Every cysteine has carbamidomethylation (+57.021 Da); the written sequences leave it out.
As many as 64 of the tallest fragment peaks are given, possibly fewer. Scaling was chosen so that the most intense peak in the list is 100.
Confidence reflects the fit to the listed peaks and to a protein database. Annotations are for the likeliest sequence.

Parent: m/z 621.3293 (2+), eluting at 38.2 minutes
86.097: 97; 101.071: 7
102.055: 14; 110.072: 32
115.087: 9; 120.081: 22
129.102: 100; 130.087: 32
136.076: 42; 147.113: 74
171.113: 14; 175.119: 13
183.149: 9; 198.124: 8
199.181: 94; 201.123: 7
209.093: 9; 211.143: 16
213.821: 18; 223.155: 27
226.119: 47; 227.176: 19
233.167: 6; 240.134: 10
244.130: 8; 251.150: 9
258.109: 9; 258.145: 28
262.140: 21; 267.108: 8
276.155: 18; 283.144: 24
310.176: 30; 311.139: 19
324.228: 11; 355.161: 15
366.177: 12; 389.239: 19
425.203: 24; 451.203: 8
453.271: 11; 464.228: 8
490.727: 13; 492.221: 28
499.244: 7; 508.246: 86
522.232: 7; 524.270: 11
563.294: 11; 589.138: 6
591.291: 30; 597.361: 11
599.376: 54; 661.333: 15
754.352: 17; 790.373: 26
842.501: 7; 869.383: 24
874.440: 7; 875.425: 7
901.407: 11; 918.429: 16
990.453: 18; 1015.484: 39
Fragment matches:
147.11,y1 +K
262.14,y2 +D
425.20,y3 +Y
524.27,y4 +V
661.33,y5 +H
790.37,y6 +E
918.43,y7 +Q
1015.48,y8 +P
508.25,y8 2+
227.18,b2 +LL
324.23,b3 +P
129.10,y1-H2O
130.09,y1-NH3
244.13,y2-H2O
901.41,y7-NH3
451.20,y7-NH3 2+
499.24,y8-H2O 2+
199.18,a2
183.15,int LP-CO
198.12,int PQ-CO
211.14,int LP
226.12,int PQ
258.11,int QE
267.11,int EH
355.16,int PQE
366.18,int EHV
492.22,int PQEH
591.29,int PQEHV
754.35,int PQEHVY
86.10,imm. L/I
101.07,imm. Q
102.06,imm. E
110.07,imm. H
136.08,imm. Y
Ranked matches:
* LLPQEHVYDK: 0.99
Chemical formula: C57H88N14O17; Error: -0.9 ppm; Intensity explained: 68%; Cleavages seen: 8 of 9; Source protein: BBSome complex member BBS5 (Bbs5, Q9CZQ9); Location: 154-163; Order not shown by the fragments: none

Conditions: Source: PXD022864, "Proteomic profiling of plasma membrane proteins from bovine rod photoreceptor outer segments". The study's record names Bos taurus and Mus musculus. Sample conditions: material: retina serial section; section number: 3. Proteins were subjected to digestion with trypsin. Instrument = Q Exactive HF; fragmentation = HCD.